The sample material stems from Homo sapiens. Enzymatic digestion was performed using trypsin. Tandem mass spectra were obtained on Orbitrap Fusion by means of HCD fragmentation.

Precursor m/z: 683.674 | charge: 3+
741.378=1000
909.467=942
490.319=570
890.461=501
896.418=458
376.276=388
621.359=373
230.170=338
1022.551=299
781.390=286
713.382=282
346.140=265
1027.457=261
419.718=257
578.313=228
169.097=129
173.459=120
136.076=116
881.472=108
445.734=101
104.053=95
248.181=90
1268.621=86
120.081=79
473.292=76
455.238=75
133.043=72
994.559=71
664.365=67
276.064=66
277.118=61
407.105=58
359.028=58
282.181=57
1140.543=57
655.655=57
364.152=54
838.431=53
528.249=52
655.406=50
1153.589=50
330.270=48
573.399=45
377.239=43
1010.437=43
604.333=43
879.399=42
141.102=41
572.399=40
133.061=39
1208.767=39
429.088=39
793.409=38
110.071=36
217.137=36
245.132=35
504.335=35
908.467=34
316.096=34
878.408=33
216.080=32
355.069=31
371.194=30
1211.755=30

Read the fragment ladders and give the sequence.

For the precursor at m/z 683.674 in charge state 3+, the neutral mass is 2048.000 Da.

y ladder, read from the C-terminal end, beginning with water plus a proton (19.018):
y1 376.276: +357.258 = K(+229.16)
y2 490.319: +114.043 = N
y3 621.359: +131.040 = M
y4 781.390: +160.031 = C(+57.02)
y5 896.418: +115.028 = D
y6 1027.457: +131.039 = M
y7 1140.543: +113.086 = L/I
From the end of the y ladder to the whole peptide (MH+): 908.46 = a gap (residues unknown)

From a start of one proton (1.007), the b ions read from the N-terminal end:
b1 377.239: +376.232 = F with the terminal +229.16
b? 578.313: +201.074 = maybe N + S; order not shown
b? 741.378: +163.065 = Y
b? 838.431: +97.053 = P
b? 909.467: +71.036 = A
b? 1022.551: +113.084 = L/I
b? 1153.589: +131.038 = M
b? 1268.621: +115.032 = D

So far the sequence reads [+229.1629]-F[201.074 Da]YPALMDC[+57.0215]MNK[+229.1629], with masses in place of the unread parts. Mass does not tell L from I, so L stands for either.

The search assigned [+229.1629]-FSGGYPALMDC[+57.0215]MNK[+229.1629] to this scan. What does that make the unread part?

201.074 Da is SGG, whose residues add up to 201.075.
Total: 2047.994 Da calculated, 2048.000 Da from the precursor.

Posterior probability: 99%
Fragment matches: 104.05 = imm. M; 120.08 = imm. F; 133.04 = imm. C(cam); 136.08 = imm. Y; 141.10 = int. PA-CO; 169.10 = int. PA; 217.14 = int. LM-CO; 230.17 = cleaved tag; 245.13 = int. LM; 276.06 = int. DC[+57.0215]; 282.18 = int. PAL; 376.28 = y1; 377.24 = b1; 407.11 = int. MDC[+57.0215]; 473.29 = y2-NH3; 490.32 = y2; 528.25 = int. PALMD; 578.31 = b4; 604.33 = y3-NH3; 621.36 = y3; 713.38 = a5; 741.38 = b5; 781.39 = y4; 838.43 = b6; 878.41 = y5-H2O; 879.40 = y5-NH3; 881.47 = a7; 896.42 = y5; 909.47 = b7; 994.56 = a8; 1010.44 = y6-NH3; 1022.55 = b8; 1027.46 = y6; 1140.54 = y7; 1153.59 = b9; 1268.62 = b10